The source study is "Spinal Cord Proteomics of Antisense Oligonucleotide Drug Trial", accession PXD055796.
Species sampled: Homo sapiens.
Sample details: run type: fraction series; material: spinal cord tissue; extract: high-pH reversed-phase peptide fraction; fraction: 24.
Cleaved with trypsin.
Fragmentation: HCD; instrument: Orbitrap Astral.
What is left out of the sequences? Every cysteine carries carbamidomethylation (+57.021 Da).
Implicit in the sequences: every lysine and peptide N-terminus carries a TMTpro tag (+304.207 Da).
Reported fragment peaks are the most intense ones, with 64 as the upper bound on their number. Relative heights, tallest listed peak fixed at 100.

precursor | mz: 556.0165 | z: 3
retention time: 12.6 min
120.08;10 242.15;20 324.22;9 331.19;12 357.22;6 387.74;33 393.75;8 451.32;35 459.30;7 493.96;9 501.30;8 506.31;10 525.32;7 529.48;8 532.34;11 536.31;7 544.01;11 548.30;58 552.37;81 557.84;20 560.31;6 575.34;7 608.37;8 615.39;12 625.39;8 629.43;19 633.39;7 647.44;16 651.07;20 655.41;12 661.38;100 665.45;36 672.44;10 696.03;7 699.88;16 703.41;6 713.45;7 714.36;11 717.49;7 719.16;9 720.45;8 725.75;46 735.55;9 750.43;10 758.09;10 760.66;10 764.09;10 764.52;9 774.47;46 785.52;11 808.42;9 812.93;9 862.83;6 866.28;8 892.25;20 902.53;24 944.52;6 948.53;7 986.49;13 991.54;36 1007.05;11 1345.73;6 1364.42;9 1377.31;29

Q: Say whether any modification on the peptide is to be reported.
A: No modifications to list.

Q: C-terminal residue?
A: The residue is lysine (K).

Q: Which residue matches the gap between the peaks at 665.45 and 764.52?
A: The gap equals 99.07 and corresponds to valine (V), which has a residue mass of 99.07.

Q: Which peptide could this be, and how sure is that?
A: GADLLQVLTK - confident

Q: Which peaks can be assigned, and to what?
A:
661.38: b4
552.37: y2
548.30: b3
774.47: b5
665.45: y3
451.32: y1
902.53: b6
647.44: y3-H2O
324.22: y3-H2O^2
764.52: y4
633.39: a4